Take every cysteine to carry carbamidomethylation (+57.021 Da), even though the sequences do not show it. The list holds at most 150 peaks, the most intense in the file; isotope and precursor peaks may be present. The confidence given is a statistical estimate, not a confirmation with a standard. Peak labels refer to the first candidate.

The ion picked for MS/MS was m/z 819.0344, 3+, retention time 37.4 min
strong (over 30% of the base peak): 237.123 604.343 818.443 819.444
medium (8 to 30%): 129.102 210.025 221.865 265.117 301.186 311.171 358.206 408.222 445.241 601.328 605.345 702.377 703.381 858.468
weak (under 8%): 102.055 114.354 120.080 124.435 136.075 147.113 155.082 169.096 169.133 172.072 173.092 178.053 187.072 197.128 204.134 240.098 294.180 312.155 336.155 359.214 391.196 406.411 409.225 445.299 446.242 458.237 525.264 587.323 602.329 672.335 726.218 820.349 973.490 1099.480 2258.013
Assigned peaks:
mz,ion
102.06,E immonium
129.10,y1-H2O
136.08,Y immonium
147.11,y1
204.13,y2
237.12,a2
265.12,b2
301.19,y3
336.16,b3
358.21,y4
445.24,y5
446.24,y5 iso1
601.33,y7
602.33,y7 iso1
702.38,y8
703.38,y8 iso1
858.47,y10
973.49,y11
Match: TYASTEQEQDAEEN[+0.9840]GVTGVSGPGK [0.85] / TYASTEQEQDAEENGVTGVSGPGK via the M+1 peak [0.05]
Modifications: deamidation on N14
Calculated monoisotopic mass: 2454.0670 Da
Precursor error: +5.8 ppm
Precursor neutral mass: 2454.081 Da

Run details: The sample comes from Homo sapiens. Recorded for this sample: material: colon tissue; method: LC-MS/MS, Q Exactive HF. Protease: trypsin. The fragments were produced by HCD.